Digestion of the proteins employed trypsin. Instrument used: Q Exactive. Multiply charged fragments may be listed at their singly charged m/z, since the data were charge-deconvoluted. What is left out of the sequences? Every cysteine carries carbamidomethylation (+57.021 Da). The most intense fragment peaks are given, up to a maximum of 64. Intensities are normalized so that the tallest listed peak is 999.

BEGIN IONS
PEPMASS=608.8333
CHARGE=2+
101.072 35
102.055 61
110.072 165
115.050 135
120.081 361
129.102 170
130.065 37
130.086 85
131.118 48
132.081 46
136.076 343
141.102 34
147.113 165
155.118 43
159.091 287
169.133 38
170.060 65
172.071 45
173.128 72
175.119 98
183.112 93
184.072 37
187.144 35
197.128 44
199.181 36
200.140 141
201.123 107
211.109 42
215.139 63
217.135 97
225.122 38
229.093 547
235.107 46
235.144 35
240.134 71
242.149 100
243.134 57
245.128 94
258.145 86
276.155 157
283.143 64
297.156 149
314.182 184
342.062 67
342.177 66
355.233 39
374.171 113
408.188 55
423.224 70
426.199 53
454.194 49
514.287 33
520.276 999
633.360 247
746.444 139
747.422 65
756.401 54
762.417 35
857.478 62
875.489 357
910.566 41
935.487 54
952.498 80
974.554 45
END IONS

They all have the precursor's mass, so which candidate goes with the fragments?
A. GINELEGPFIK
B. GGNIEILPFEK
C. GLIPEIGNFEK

(B)
b and y ions matched to peaks: 1 for A, 10 for B and 3 for C.

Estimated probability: 0.99
Assignments: 102.055 immonium E, 115.050 b2+, 120.081 immonium F, 129.102 y1-H2O+, 130.086 y1-NH3+, 147.113 y1+, 172.071 internal GN, 215.139 internal IE-CO, 217.135 internal PF-CO, 225.122 internal IE-H2O, 229.093 b3+, 243.134 internal IE, 245.128 internal PF, 258.145 y2-H2O+, 276.155 y2+, 314.182 a4+, 342.177 b4+, 374.171 internal PFE, 423.224 y3+, 454.194 b5-NH3+, 520.276 y4+, 633.360 y5+, 746.444 y6+, 857.478 y7-H2O+, 875.489 y7+